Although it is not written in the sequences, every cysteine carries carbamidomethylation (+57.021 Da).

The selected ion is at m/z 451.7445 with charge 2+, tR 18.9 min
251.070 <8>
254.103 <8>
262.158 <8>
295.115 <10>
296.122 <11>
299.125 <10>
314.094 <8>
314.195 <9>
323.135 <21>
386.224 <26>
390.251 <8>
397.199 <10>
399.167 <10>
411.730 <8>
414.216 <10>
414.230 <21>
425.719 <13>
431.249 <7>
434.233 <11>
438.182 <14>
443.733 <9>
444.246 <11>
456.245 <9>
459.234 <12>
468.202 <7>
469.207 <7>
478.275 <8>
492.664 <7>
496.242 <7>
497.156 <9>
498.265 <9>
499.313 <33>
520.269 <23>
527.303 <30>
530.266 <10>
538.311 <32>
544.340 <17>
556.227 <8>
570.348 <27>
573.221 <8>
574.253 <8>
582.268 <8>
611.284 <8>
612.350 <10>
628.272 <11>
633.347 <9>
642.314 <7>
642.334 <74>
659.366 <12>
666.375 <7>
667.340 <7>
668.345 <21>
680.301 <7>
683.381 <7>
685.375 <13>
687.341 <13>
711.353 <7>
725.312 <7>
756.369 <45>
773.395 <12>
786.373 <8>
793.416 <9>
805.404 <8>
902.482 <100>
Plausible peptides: {"RAWLDNK": "moderate, 75%", "another sequence or form": "very weak, 25%"}
Observed mass: 901.474 Da
Annotated peaks: a3 386.224; b3-NH3 397.199; b3 414.230; a4 499.313; b4 527.303; b5 642.334; b6 756.369; p 902.482

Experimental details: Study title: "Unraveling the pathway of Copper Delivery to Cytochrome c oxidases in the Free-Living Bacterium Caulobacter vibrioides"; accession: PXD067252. Organism(s): Caulobacter vibrioides NA1000. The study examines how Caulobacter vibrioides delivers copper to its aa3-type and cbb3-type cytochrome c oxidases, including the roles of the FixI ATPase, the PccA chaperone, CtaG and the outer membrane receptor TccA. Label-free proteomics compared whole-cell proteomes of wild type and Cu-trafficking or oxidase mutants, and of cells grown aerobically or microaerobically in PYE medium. Sample conditions: strain: NA1000; material: whole cells. The enzyme used for digestion was trypsin. Source instrument: timsTOF Pro.